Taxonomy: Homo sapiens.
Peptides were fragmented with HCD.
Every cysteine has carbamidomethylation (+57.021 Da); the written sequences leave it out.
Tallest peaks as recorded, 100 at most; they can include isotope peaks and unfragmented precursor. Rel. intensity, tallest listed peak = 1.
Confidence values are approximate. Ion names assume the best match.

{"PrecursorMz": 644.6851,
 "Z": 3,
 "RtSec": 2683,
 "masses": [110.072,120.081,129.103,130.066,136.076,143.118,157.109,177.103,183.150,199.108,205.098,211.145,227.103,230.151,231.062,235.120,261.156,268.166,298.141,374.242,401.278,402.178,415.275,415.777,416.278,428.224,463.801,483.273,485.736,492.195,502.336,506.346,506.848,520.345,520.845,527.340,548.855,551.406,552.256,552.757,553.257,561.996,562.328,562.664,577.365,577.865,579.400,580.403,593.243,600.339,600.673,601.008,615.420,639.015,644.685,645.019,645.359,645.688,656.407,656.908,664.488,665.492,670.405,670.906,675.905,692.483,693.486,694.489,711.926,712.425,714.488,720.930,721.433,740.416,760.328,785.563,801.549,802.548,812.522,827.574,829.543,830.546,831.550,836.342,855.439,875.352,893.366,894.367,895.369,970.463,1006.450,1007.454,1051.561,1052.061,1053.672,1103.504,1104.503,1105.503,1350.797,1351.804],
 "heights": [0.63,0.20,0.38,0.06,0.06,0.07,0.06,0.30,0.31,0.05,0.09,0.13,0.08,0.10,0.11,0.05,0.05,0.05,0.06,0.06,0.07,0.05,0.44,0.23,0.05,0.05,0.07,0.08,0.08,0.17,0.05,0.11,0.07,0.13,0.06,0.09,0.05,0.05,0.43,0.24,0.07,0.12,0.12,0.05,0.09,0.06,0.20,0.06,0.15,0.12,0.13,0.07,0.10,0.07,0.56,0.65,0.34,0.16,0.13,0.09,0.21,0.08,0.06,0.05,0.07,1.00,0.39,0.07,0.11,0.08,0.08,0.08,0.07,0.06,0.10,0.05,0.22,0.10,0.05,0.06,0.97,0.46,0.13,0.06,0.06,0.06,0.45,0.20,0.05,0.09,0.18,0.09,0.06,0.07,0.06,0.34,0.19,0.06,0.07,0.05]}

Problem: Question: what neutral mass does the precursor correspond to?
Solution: That works out to 1931.033 Da: (m/z − 1.00728) × 3.

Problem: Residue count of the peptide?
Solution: The peptide is 17 residues long.

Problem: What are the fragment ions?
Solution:
110.072: immonium H
183.150: int PL-CO
211.145: int PL
230.151: int TK
231.062: y2-H2O+
235.120: int HP
268.166: int PLG
402.178: int GGWT
415.275: b7++
415.777: b7++ 13C
416.278: b7++ 13C2
463.801: b8++
492.195: y4+
520.345: b9++
520.845: b9++ 13C
548.855: b10++
551.406: a5+
552.256: y10++
552.757: y10++ 13C
553.257: y10++ 13C2
577.365: b11++
577.865: b11++ 13C
579.400: b5+
580.403: b5+ 13C
593.243: y5+
639.015: prec-NH3+++
644.685: prec+++
645.019: prec+++ 13C
664.488: a6+
665.492: a6+ 13C
670.405: b12++
670.906: b12++ 13C
692.483: b6+
693.486: b6+ 13C
694.489: b6+ 13C2
711.926: b13-H2O++
712.425: b13-H2O++ 13C
720.930: b13++
721.433: b13++ 13C
801.549: a7+
802.548: a7+ 13C
812.522: b7-NH3+
829.543: b7+
830.546: b7+ 13C
831.550: b7+ 13C2
836.342: y7+
875.352: y8-H2O+
893.366: y8+
894.367: y8+ 13C
895.369: y8+ 13C2
1006.450: y9+
1007.454: y9+ 13C
1103.504: y10+
1104.503: y10+ 13C
1105.503: y10+ 13C2

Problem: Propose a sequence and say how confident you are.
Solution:
#1 RPVLLLHPLGGWTKDDD: confident, 99%